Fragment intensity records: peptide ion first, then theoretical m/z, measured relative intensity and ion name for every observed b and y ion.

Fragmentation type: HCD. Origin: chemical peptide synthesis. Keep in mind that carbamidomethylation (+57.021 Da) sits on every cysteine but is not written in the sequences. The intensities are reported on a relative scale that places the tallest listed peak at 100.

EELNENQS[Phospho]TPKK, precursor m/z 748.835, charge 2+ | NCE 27
```
147.113; 29.0 <y1>
259.092; 68.0 <b2>
275.208; 8.0 <y2>
372.177; 23.0 <b3>
372.261; 100.0 <y3>
473.308; 29.0 <y4>
486.219; 11.0 <b4>
563.250; 29.0 <y9++>
615.262; 21.0 <b5>
619.792; 77.0 <y10++>
640.307; 28.0 <y5>
729.305; 7.0 <b6>
768.365; 10.0 <y6>
857.364; 7.0 <b7>
882.408; 41.0 <y7>
1011.451; 29.0 <y8>
1125.494; 55.0 <y9>
1238.578; 20.0 <y10>
```

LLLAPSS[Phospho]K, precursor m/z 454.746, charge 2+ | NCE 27
```
147.113; 30.0 <y1>
227.175; 100.0 <b2>
340.259; 16.0 <b3>
401.143; 4.0 <y3>
498.196; 41.0 <y4>
569.233; 34.0 <y5>
682.317; 99.0 <y6>
795.401; 36.0 <y7>
```

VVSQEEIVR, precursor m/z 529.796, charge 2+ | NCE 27
```
175.119; 5.0 <y1>
199.144; 43.0 <b2>
274.187; 4.0 <y2>
286.176; 4.0 <b3>
387.211; 3.0 <y6++>
387.271; 4.0 <y3>
430.727; 15.0 <y7++>
480.261; 5.0 <y8++>
516.314; 9.0 <y4>
645.357; 19.0 <y5>
773.415; 8.0 <y6>
860.447; 100.0 <y7>
959.516; 6.0 <y8>
```